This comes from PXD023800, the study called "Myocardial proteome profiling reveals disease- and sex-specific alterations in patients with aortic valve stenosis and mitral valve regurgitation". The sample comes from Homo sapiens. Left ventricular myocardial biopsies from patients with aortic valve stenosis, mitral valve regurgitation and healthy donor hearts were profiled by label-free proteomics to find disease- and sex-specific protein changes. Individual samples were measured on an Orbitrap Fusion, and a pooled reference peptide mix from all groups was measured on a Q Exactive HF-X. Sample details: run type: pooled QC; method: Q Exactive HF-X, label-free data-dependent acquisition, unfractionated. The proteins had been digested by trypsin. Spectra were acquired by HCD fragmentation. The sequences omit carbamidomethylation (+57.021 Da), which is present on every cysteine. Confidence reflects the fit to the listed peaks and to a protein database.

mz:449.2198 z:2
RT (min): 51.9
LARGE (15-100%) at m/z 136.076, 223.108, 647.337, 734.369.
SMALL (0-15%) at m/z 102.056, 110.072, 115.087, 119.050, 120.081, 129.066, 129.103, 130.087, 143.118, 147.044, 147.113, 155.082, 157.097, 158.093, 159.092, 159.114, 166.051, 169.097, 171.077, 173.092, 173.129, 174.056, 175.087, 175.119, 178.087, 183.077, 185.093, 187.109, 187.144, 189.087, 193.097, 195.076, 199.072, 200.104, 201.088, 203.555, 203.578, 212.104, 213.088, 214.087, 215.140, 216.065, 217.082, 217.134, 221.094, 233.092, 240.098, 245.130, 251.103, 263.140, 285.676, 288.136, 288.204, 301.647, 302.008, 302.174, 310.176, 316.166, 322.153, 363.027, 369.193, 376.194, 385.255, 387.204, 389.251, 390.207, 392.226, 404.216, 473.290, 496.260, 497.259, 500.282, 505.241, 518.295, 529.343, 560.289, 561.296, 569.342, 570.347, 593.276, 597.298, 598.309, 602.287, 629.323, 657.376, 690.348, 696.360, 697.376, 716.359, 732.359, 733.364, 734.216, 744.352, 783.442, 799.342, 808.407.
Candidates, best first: {"YSEETLR": 0.99}
Chemical formula: C38H60N10O15 | Precursor mass error: +1.2 ppm | Matched intensity: 53% | Bonds covered: 6 of 6 | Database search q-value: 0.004 | Protein's organism: Homo sapiens | Observed mass: 896.425 Da | Cleavage: one end was not made by the enzyme | Residues whose order the peaks leave open: none
Labelled peaks: 136.076 imm(Y), 734.369 y6, 647.337 y5, 223.108 a2, 175.119 y1, 518.295 y4, 389.251 y3, 251.103 b2, 716.359 y6-18, 102.056 imm(E), 629.323 y5-18, 288.204 y2, 233.092 b2-18, 158.093 y1-17, 217.082 internal SE, 500.282 y4-18, 189.087 internal SE-28, 215.140 internal TL, 187.144 internal TL-28, 199.072 internal SE-18